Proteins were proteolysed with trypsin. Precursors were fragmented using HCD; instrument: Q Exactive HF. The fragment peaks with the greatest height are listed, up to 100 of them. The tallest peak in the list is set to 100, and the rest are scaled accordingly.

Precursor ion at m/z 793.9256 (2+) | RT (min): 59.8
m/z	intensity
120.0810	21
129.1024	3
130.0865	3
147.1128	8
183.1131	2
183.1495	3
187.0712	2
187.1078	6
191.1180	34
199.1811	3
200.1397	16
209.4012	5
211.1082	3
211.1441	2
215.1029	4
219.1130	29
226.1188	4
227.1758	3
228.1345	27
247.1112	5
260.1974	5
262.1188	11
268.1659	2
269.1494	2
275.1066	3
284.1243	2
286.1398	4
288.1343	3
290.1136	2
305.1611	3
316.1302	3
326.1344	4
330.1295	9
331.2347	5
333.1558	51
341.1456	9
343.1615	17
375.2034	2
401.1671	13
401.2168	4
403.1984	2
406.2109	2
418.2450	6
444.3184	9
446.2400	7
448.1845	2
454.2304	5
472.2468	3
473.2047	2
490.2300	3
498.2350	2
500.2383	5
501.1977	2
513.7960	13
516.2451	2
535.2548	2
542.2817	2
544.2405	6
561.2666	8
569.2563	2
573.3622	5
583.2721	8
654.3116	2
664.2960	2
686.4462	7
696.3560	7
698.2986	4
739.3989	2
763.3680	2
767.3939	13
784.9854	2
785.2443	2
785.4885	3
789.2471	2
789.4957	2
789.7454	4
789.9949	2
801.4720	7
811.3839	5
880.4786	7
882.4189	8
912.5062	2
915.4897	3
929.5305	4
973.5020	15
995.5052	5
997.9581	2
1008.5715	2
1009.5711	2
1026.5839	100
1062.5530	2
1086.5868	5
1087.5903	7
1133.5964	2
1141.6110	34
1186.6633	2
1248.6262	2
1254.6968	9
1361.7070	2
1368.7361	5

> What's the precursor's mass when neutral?
First m/z − 1.00728, then × 2: 1585.837 Da.

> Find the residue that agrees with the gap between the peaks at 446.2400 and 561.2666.
That is a gap of 115.0266, so it matches aspartate (D) (residue mass 115.0269).

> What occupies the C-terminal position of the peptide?
K = lysine.

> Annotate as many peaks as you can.
147.1128 is y(1), 260.1974 is y(2), 331.2347 is y(3), 444.3184 is y(4), 573.3622 is y(5), 686.4462 is y(6), 801.4720 is y(7), 929.5305 is y(8), 1026.5839 is y(9), 513.7960 is y(9)++, 1141.6110 is y(10), 1254.6968 is y(11), 1368.7361 is y(12), 219.1130 is b(2), 333.1558 is b(3), 446.2400 is b(4), 561.2666 is b(5), 129.1024 is y(1)-H2O, 130.0865 is y(1)-NH3, 912.5062 is y(8)-NH3, 1008.5715 is y(9)-H2O, 316.1302 is b(3)-NH3, 544.2405 is b(5)-NH3, 191.1180 is a(2), 305.1611 is a(3), 418.2450 is a(4), 200.1397 is int. NL-CO, 226.1188 is int. PQ, 228.1345 is int. NL, 262.1188 is int. FN, 341.1456 is int. DPQ, 343.1615 is int. NLD, 375.2034 is int. FNL, 454.2304 is int. LDPQ, 490.2300 is int. FNLD, 583.2721 is int. PQDLE, 696.3560 is int. PQDLEL, 120.0810 is F immonium, 1009.5711 is y(9)-H2O isotope

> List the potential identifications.
  AFNLDPQDLELAIK, probability 0.99
Apparently also in the isolation window: DVDAVLPLVEEC[Carbamidomethyl]VK [z=2] - 215.1029 is b(2), 330.1295 is b(3), 401.1671 is b(4), 406.2109 is y(3), 500.2383 is b(5), 535.2548 is y(4), 664.2960 is y(5), 763.3680 is y(6), 973.5020 is y(8), 1086.5868 is y(9)